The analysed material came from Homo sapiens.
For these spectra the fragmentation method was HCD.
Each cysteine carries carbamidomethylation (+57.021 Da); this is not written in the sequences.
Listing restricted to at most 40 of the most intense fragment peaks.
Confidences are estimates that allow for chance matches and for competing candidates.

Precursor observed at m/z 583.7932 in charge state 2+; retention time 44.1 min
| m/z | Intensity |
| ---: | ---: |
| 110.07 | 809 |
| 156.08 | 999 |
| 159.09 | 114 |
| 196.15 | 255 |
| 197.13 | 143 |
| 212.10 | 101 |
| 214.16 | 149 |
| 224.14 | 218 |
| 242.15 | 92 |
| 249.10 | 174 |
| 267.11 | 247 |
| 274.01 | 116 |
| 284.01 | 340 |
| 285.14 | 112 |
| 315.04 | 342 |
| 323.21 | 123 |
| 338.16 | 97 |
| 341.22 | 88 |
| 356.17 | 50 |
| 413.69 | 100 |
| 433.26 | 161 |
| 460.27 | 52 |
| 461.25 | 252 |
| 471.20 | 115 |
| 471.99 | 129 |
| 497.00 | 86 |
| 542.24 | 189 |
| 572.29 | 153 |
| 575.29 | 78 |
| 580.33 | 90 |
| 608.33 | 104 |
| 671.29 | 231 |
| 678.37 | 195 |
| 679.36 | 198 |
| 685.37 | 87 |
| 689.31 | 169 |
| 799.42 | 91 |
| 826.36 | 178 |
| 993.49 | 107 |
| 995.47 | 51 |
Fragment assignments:
ion	m/z
Imm-H	110.07
y1	156.08
Imm-W	159.09
a2	214.16
b2-H2O	224.14
b2	242.15
y2-H2O	267.11
HF internal	285.14
b3-H2O	323.21
b3	341.22
HFA internal	356.17
y6 2+	413.69
b4-H2O	460.27
b4-NH3	461.25
y3	471.20
y4	542.24
parent-NH3 2+	575.29
b5-NH3	608.33
y5-H2O	671.29
b6-H2O	678.37
b6-NH3	679.36
y5	689.31
y6	826.36
b8-H2O	993.49
Leading candidate: QLVHFAWEH
Confidence in the match: 0.99
Modifications: none
Calculated mass: 1165.5669 Da
From protein: Opioid growth factor receptor (OGFR, Q9NZT2)
Location: 269-277
Neutral mass: 1165.572 Da
Order not fixed by the main ion series: Q1-L2, W7-E8